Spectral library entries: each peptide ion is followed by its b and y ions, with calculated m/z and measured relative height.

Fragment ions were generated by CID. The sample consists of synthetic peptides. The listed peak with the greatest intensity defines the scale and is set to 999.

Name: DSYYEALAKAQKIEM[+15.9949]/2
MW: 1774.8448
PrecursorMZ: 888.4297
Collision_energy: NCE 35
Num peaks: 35
295.096 76 y2
366.130 99 b3
408.180 120 y3
432.236 37 y7(2+)
521.248 12 b9(2+)
524.297 22 y9(2+)
529.193 73 b4
536.275 280 y4
556.767 14 b10(2+)
559.816 88 y10(2+)
624.337 148 y11(2+)
658.235 135 b5
664.333 195 y5
705.869 213 y12(2+)
729.273 378 b6
735.371 827 y6
741.385 431 b13(2+)
787.400 176 y13(2+)
805.907 923 b14(2+)
830.916 632 y14(2+)
842.357 397 b7
863.466 892 y7
913.394 363 b8
934.503 999 y8
1041.489 50 b9
1047.587 551 y9
1112.526 338 b10
1118.624 494 y10
1240.584 415 b11
1247.666 249 y11
1368.679 349 b12
1410.730 57 y12
1481.763 468 b13
1573.793 8 y13
1610.806 46 b14

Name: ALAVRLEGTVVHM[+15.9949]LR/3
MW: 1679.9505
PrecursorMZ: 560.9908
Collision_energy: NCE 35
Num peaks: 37
175.119 27 y1
185.128 61 b2
218.123 17 y3(2+)
256.166 69 b3
256.171 69 b5(2+)
286.652 121 y4(2+)
288.203 67 y2
336.187 147 y5(2+)
355.234 26 b4
377.235 22 b7(2+)
385.721 66 y6(2+)
435.238 152 y3
436.245 68 y7(2+)
456.269 106 b9(2+)
464.755 120 y8(2+)
505.803 115 b10(2+)
511.335 110 b5
529.277 210 y9(2+)
555.338 462 b11(2+)
572.297 431 y4
585.819 33 y10(2+)
623.867 184 b12(2+)
624.419 134 b6
671.366 330 y5
697.385 242 b13(2+)
713.403 111 y12(2+)
748.922 999 y13(2+)
753.462 205 b7
753.927 205 b14(2+)
770.434 74 y6
805.464 42 y14(2+)
810.483 44 b8
871.482 14 y7
911.531 151 b9
928.503 22 y8
1010.599 210 b10
1109.668 74 b11

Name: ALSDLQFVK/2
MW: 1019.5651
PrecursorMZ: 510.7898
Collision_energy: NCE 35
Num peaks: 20
147.113 18 y1
185.128 233 b2
246.181 34 y2
261.158 4 y4(2+)
272.160 46 b3
317.700 2 y5(2+)
375.213 6 y6(2+)
387.187 42 b4
393.250 116 y3
418.729 80 y7(2+)
475.271 62 y8(2+)
500.271 63 b5
521.308 111 y4
628.330 74 b6
634.392 85 y5
749.419 113 y6
775.398 38 b7
836.451 999 y7
874.467 178 b8
949.535 3 y8

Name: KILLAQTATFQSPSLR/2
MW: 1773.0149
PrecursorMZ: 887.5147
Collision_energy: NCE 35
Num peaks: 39
288.203 14 y2
355.270 51 b3
375.235 27 y3
420.271 17 b8(2+)
468.251 107 y8(2+)
468.354 107 b4
472.288 315 y4
503.769 30 y9(2+)
539.392 145 b5
544.329 6 b10(2+)
554.293 26 y10(2+)
559.320 343 y5
608.358 19 b11(2+)
618.323 19 y11(2+)
667.450 146 b6
687.378 319 y6
700.401 56 b13(2+)
710.383 81 y13(2+)
766.925 76 y14(2+)
768.498 193 b7
800.459 104 b15(2+)
823.467 345 y15(2+)
834.447 999 y7
839.535 253 b8
935.495 478 y8
940.583 163 b9
1006.532 476 y9
1087.651 168 b10
1107.579 629 y10
1215.710 217 b11
1235.638 589 y11
1302.742 222 b12
1306.675 593 y12
1399.794 15 b13
1419.759 261 y13
1486.826 11 b14
1532.843 148 y14
1599.911 62 b15
1645.927 30 y15